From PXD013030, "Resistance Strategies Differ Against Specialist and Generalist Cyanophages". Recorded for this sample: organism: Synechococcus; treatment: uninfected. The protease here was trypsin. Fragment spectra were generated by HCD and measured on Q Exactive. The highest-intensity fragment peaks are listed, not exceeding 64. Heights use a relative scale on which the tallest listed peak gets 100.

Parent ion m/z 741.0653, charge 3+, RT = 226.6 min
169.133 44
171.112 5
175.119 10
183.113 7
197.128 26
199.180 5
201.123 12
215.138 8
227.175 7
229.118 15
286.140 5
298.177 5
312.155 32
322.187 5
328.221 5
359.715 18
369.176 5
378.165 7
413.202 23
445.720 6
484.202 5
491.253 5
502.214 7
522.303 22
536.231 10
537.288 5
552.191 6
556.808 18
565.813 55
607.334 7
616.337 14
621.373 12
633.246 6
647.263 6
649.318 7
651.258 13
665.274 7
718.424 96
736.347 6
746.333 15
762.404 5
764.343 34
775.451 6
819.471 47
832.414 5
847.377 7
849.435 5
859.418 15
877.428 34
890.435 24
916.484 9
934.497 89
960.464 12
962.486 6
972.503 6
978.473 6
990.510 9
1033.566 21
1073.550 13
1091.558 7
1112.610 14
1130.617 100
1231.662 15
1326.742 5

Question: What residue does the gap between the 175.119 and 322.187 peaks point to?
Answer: The step is 147.068; phenylalanine (F) has residue mass 147.068 and matches it.

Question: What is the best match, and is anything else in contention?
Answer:
#1 LDGTDYVLLTPVDTPVSLFR (confidence 0.99)

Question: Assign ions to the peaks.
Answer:
- y1+, 175.119
- y2+, 322.187
- y4+, 522.303
- y5+, 621.373
- y6+, 718.424
- y6++, 359.715
- y7+, 819.471
- y8+, 934.497
- y9+, 1033.566
- y10+, 1130.617
- y10++, 565.813
- y11+, 1231.662
- y11++, 616.337
- b2+, 229.118
- b3+, 286.140
- b5+, 502.214
- b6+, 665.274
- b7+, 764.343
- b8+, 877.428
- b9+, 990.510
- b10+, 1091.558
- y8-H2O+, 916.484
- y10-H2O+, 1112.610
- y10-H2O++, 556.808
- y11-H2O++, 607.334
- y12-H2O+, 1326.742
- b4-H2O+, 369.176
- b5-H2O+, 484.202
- b6-H2O+, 647.263
- b7-H2O+, 746.333
- b8-H2O+, 859.418
- b9-H2O+, 972.503
- b10-H2O+, 1073.550
- a2+, 201.123
- a7+, 736.347
- a8+, 849.435
- int. PV-CO, 169.133
- int. PV, 197.128
- int. LL-CO, 199.180
- int. LT, 215.138
- int. LL, 227.175
- int. TPV, 298.177
- int. PVD, 312.155
- int. LLT, 328.221
- int. DYV, 378.165
- int. TPVD, 413.202
- int. DYVL, 491.253

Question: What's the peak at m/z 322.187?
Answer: The peak at m/z 322.187 belongs to y2+, i.e. the last 2 residues (FR), charge 1+.

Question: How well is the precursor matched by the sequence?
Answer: By calculation the m/z is 741.0632, which means an error of +2.8 ppm.

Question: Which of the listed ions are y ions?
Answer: y1, y2, y4, y5, y6, y7, y8, y9, y10 and y11.